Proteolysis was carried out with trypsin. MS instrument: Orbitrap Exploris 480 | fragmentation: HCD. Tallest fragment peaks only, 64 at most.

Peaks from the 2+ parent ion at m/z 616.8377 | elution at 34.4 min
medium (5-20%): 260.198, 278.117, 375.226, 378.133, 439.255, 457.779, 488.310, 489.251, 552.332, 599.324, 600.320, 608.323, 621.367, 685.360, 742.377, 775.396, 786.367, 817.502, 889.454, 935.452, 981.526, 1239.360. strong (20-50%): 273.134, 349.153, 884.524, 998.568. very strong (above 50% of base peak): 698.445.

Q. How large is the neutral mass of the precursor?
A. Computed: 1231.661 Da. Method: (m/z − 1.00728) × 2.

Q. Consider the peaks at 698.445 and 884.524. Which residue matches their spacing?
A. The two peaks differ by 186.079; this matches tryptophan (W), residue mass 186.079.

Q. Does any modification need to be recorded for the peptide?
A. No, there is none to report.

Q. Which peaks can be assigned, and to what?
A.
260.198 → y2 +LK
375.226 → y3 +D
488.310 → y4 +L
698.445 → y6 +PI
884.524 → y7 +W
998.568 → y8 +N
349.153 → b3 +AYN
608.323 → precursor-NH3++
439.255 → internal PILD

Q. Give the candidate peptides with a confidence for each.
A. AYNWPILDLK
Estimated confidence: near certain, 99%
Alternatives: none

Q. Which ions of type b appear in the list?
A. b3.